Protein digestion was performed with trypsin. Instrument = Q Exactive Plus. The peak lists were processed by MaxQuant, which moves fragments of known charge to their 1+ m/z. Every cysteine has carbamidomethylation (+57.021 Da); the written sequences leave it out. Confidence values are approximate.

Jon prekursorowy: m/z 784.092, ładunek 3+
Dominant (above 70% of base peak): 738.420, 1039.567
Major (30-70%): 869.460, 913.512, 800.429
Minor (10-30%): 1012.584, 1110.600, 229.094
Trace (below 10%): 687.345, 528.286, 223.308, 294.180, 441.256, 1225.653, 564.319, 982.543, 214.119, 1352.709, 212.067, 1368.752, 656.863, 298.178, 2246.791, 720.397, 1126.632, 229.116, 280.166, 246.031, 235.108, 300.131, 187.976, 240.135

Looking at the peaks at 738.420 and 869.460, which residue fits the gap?
The gap equals 131.040 and corresponds to methionine (M), which has a residue mass of 131.040.

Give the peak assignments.
y2 = 294.180; y3 = 441.256; y4 = 528.286; y6 = 738.420; y7 = 869.460; y8 = 982.543; y9 = 1039.567; y10 = 1110.600; b6 = 687.345; b7 = 800.429; b8 = 913.512; b9 = 1012.584; b10 = 1126.632; b13 = 1368.752; y6-18 = 720.397; int. VN = 214.119; int. NN = 229.094; int. DI = 229.116; int. SF = 235.108; int. PLS-18 = 280.166; int. PLS = 298.178; int. NNA = 300.131

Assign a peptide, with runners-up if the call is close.
#1 KWGTVDILVNNAGLMPLSFFK (confidence 99%)

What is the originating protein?
Putative oxidoreductase, short chain dehydrogenase/reductase family (NVIE_018500, A0A060HKU4), residues 80 to 100.

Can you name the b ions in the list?
b6, b7, b8, b9, b10 and b13.